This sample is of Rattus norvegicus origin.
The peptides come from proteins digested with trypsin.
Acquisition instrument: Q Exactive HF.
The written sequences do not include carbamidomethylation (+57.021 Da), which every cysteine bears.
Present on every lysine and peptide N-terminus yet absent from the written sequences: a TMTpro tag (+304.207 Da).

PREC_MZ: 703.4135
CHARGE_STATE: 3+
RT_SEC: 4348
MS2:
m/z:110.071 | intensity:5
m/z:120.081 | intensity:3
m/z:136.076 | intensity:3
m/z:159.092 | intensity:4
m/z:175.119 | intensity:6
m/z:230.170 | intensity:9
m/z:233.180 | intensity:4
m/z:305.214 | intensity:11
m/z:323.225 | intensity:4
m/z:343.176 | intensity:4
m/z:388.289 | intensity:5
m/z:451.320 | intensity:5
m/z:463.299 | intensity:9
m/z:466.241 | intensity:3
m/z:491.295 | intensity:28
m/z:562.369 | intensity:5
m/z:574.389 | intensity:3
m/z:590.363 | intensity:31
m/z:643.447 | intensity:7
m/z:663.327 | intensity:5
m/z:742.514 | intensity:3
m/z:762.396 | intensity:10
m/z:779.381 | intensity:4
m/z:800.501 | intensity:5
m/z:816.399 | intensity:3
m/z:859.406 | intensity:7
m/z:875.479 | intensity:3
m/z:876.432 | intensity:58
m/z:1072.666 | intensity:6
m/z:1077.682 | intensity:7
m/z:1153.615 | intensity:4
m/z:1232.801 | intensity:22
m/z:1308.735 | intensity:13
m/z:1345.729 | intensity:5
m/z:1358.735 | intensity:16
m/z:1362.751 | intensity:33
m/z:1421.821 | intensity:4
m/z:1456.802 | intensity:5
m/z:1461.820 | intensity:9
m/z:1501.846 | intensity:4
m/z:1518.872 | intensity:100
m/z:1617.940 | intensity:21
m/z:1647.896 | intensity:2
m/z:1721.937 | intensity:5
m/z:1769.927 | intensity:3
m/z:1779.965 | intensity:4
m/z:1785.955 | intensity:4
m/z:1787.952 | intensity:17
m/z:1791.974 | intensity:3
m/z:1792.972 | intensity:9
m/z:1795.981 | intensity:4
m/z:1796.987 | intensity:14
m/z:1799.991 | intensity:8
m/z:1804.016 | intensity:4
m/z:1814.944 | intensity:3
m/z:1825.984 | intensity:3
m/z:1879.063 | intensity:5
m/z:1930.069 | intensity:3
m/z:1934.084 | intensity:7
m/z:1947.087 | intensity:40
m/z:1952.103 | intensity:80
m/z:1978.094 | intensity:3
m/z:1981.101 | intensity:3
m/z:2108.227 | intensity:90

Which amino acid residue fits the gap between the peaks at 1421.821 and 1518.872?
The separation is 97.051, consistent with proline (P) at residue mass 97.053.

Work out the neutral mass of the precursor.
Computed: 2107.219 Da. Method: (m/z − 1.00728) × 3.

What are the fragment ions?
120.08 immonium F
159.09 immonium W
175.12 y1
305.21 whole tag
463.30 a1
466.24 y4
491.30 b1
562.37 a2
590.36 b2
643.45 PIK internal
742.51 VPIK internal
779.38 y7
800.50 b4
859.41 y8-NH3
876.43 y8
1232.80 b5
1308.74 y9
1421.82 y10
1501.85 y11-NH3
1518.87 y11
1617.94 y12
2108.23 p

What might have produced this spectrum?
WVPIKPGQQGFSR
Assignment confidence: 99%

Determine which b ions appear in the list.
b1, b2, b4 and b5.

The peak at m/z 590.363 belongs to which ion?
That peak, m/z 590.363, is b2: the first 2 residues (WV), charge 1+.

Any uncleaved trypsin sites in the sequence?
No missed sites.